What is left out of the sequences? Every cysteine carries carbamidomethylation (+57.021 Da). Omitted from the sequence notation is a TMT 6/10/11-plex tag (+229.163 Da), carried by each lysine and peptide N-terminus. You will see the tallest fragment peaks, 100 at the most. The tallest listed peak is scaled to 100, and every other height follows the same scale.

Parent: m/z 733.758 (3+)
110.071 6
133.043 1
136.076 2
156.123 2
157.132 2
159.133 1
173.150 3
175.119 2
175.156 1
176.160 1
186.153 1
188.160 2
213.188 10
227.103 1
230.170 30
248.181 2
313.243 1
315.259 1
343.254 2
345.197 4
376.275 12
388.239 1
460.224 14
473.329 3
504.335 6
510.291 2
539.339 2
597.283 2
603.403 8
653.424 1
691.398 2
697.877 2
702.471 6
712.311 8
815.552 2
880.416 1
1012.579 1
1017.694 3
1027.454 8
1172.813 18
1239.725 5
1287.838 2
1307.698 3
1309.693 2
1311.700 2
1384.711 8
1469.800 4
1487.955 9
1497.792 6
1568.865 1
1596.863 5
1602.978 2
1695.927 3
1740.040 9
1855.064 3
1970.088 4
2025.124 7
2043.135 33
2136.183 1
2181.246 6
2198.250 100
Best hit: DDHDTVDKIVVQK (prob. 99%)
Formula: C88[13C]12H166N21[15N]3O30 | Share of listed intensity explained: 45% | Species: Homo sapiens | Observed mass: 2198.252 Da | Specificity: one end was not made by the enzyme | Order not shown by the fragments: T5-V6
What each peak is: 110.071 is Imm-H, 230.170 is intact tag, 345.197 is b1, 376.275 is y1, 460.224 is b2, 504.335 is y2, 597.283 is b3, 603.403 is y3, 702.471 is y4, 712.311 is b4, 815.552 is y5, 1027.454 is b7, 1172.813 is y6, 1287.838 is y7, 1384.711 is b8, 1469.800 is a9, 1487.955 is y9, 1497.792 is b9, 1568.865 is a10, 1596.863 is b10, 1602.978 is y10, 1695.927 is b11, 1740.040 is y11, 1855.064 is y12

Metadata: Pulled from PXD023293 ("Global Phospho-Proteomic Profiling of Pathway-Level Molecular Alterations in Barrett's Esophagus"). Organism of origin: Homo sapiens. The sample: material: esophageal biopsy; multiplexed: Barrett's esophagus, paired adjacent normal and non-Barrett's control biopsies. Digested with trypsin. Measurements were performed with Q Exactive HF-X as the instrument. Fragment peaks have been charge-reduced to 1+ wherever their charge could be determined.